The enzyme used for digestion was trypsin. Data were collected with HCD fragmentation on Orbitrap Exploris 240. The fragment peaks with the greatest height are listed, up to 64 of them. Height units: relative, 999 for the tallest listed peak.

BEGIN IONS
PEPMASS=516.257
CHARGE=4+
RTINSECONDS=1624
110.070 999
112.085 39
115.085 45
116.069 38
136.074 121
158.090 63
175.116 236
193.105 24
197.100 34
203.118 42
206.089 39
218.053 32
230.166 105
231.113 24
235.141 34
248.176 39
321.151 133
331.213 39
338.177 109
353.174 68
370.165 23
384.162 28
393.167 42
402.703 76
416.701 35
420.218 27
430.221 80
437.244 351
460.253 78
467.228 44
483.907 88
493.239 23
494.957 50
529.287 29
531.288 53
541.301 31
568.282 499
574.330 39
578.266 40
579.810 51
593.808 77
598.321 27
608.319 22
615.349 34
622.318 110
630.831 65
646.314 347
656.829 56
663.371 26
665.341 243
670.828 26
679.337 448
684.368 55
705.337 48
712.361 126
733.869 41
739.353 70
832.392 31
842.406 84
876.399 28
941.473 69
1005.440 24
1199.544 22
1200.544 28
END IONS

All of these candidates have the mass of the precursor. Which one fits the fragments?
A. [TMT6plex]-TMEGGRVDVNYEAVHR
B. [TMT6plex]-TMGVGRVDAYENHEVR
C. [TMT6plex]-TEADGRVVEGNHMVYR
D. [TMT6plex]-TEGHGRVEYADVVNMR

(C)

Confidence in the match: 0.99
Assigned peaks:
ion	m/z
imm. H	110.070
imm. R-NH3	112.085
imm. Y	136.074
y1-NH3	158.090
y1	175.116
int(MV-CO)	203.118
intact tag	230.166
int(MV)	231.113
y2-NH3	321.151
b1	331.213
y2	338.177
y5++	353.174
y3-NH3	420.218
b6++	430.221
y3	437.244
b2	460.253
b8++	529.287
b3	531.288
y4	568.282
b9++	593.808
b10++	622.318
b4	646.314
b11-NH3++	670.828
b11++	679.337
y5	705.337
b12-NH3++	739.353
b6-NH3	842.406
y7	876.399
b7-NH3	941.473
y8	1005.440